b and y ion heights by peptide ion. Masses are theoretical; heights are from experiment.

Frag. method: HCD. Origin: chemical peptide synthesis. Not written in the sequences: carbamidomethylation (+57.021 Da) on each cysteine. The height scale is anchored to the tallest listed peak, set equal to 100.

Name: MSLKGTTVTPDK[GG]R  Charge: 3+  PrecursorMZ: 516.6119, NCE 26
209.132 / 1.0 (y2 2+)
219.080 / 2.0 (b2)
315.172 / 51.0 (y4 2+)
360.191 / 2.0 (b7 2+)
365.696 / 25.0 (y5 2+)
409.726 / 5.0 (b8 2+)
417.257 / 12.0 (y2)
460.250 / 22.0 (b9 2+)
517.280 / 8.0 (b5)
532.284 / 5.0 (y3)
608.836 / 2.0 (y10 2+)
618.328 / 2.0 (b6)
629.337 / 100.0 (y4)
665.378 / 4.0 (y11 2+)
708.894 / 9.0 (y12 2+)
719.376 / 22.0 (b7)
730.384 / 28.0 (y5)
818.444 / 31.0 (b8)
829.453 / 2.0 (y6)
919.492 / 9.0 (b9)

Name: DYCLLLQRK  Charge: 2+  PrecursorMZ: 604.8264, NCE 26
147.113 / 13.0 (y1)
279.098 / 22.0 (b2)
303.214 / 19.0 (y2)
385.766 / 3.0 (y6 2+)
431.272 / 39.0 (y3)
439.128 / 76.0 (b3)
465.781 / 100.0 (y7 2+)
531.774 / 5.0 (b8 2+)
544.357 / 84.0 (y4)
547.313 / 92.0 (y8 2+)
552.212 / 35.0 (b4)
657.441 / 82.0 (y5)
665.296 / 21.0 (b5)
770.525 / 56.0 (y6)
778.380 / 6.0 (b6)
930.555 / 35.0 (y7)
1062.540 / 6.0 (b8)

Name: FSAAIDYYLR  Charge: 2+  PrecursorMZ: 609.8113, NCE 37
175.119 / 32.0 (y1)
235.108 / 23.0 (b2)
288.203 / 7.0 (y2)
306.145 / 18.0 (b3)
377.182 / 9.0 (b4)
451.266 / 13.0 (y3)
614.330 / 100.0 (y4)
729.357 / 74.0 (y5)
842.441 / 48.0 (y6)
913.478 / 44.0 (y7)
984.515 / 49.0 (y8)
1071.547 / 32.0 (y9)

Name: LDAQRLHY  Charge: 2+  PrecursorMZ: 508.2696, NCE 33
182.081 / 38.0 (y1)
229.118 / 48.0 (b2)
292.661 / 4.0 (b5 2+)
300.155 / 6.0 (b3)
319.140 / 44.0 (y2)
358.696 / 3.0 (y5 2+)
394.214 / 55.0 (y6 2+)
417.733 / 34.0 (b7 2+)
432.224 / 6.0 (y3)
451.728 / 43.0 (y7 2+)
584.315 / 61.0 (b5)
588.325 / 24.0 (y4)
697.399 / 52.0 (b6)
716.384 / 29.0 (y5)
787.421 / 89.0 (y6)
834.458 / 23.0 (b7)
902.448 / 100.0 (y7)

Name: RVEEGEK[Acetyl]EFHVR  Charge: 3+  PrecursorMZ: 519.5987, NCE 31
175.119 / 30.0 (y1)
206.127 / 24.0 (y3 2+)
256.177 / 6.0 (b2)
274.187 / 33.0 (y2)
279.661 / 30.0 (y4 2+)
344.182 / 5.0 (y5 2+)
385.219 / 17.0 (b3)
411.246 / 63.0 (y3)
429.235 / 46.0 (y6 2+)
435.719 / 10.0 (b7 2+)
493.756 / 3.0 (y7 2+)
500.241 / 6.0 (b8 2+)
514.262 / 36.0 (b4)
522.267 / 3.0 (y8 2+)
558.315 / 96.0 (y4)
571.283 / 34.0 (b5)
642.304 / 17.0 (b10 2+)
687.357 / 100.0 (y5)
691.839 / 3.0 (b11 2+)
700.326 / 66.0 (b6)
700.844 / 4.0 (y11 2+)
857.463 / 22.0 (y6)
870.432 / 29.0 (b7)
986.505 / 2.0 (y7)
999.474 / 41.0 (b8)
1043.527 / 3.0 (y8)
1146.543 / 17.0 (b9)